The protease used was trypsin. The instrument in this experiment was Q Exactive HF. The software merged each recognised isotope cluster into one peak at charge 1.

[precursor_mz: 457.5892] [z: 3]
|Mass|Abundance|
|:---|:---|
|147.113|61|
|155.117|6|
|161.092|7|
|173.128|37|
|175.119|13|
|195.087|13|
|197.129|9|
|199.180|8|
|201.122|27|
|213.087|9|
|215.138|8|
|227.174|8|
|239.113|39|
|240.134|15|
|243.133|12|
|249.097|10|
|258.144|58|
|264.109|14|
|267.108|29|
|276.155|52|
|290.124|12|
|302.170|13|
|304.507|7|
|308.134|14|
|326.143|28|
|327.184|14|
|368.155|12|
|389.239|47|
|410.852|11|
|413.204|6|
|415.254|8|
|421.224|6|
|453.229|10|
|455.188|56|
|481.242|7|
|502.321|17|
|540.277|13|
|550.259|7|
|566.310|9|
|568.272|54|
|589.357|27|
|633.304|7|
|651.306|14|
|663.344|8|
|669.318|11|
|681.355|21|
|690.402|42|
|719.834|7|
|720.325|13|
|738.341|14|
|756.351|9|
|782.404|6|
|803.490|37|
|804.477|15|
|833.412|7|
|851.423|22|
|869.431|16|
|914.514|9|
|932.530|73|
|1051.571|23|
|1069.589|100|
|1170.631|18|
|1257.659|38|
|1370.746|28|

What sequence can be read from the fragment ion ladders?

The uncharged mass of the precursor at m/z 457.5892 (3+) is 1369.746 Da.

From a start of water plus a proton (19.018), the y ions read from the C-terminal end:
y1 147.113: +128.095 = K
y2 276.155: +129.042 = E
y3 389.239: +113.084 = L/I
y4 502.321: +113.082 = L/I
y5 589.357: +87.036 = S
y6 690.402: +101.045 = T
y7 803.490: +113.088 = L/I
y8 932.530: +129.040 = E
y9 1069.589: +137.059 = H
y10 1170.631: +101.042 = T
y11 1257.659: +87.028 = S
Delta mass, final y ion to intact peptide (MH+): 113.09 = L/I

Series: b; read from: N-terminus; start: a proton (1.007):
b2 201.122: +200.115 = a gap that could be L/I + S, or T + V
b3 302.170: +101.048 = T
b5 568.272: +266.102 = a gap that could be E + H
b6 681.355: +113.083 = L/I
b7 782.404: +101.049 = T
b8 869.431: +87.027 = S

Answer: the peptide is LSTHELTSLLEK, with calculated mass 1369.745 Da. The masses do not tell L from I, so that choice is not read from the ladders.

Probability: 99%
Fragment ions: [(1069.589, "y(9)"), (932.530, "y(8)"), (147.113, "y(1)"), (258.144, "y(2)-H2O"), (455.188, "int(STHE)"), (568.272, "b(5)"), (276.155, "y(2)"), (389.239, "y(3)"), (690.402, "y(6)"), (239.113, "int(TH)"), (1257.659, "y(11)"), (803.490, "y(7)"), (173.128, "a(2)"), (267.108, "int(HE)"), (326.143, "int(STH)"), (1370.746, "parent"), (589.357, "y(5)"), (201.122, "b(2)"), (1051.571, "y(9)-H2O"), (851.423, "b(8)-H2O"), (681.355, "b(6)"), (1170.631, "y(10)"), (502.321, "y(4)"), (869.431, "b(8)"), (308.134, "int(STH-H2O)"), (540.277, "a(5)"), (302.170, "b(3)"), (368.155, "int(THE)"), (243.133, "int(EL)"), (249.097, "int(HE-H2O)"), (197.129, "int(LT-H2O)"), (914.514, "y(8)-H2O"), (199.180, "int(LL-CO)"), (227.174, "int(LL)"), (215.138, "int(LT)"), (663.344, "b(6)-H2O"), (415.254, "int(LTSL)"), (550.259, "b(5)-H2O"), (481.242, "int(THEL)"), (421.224, "b(4)-H2O"), (782.404, "b(7)")]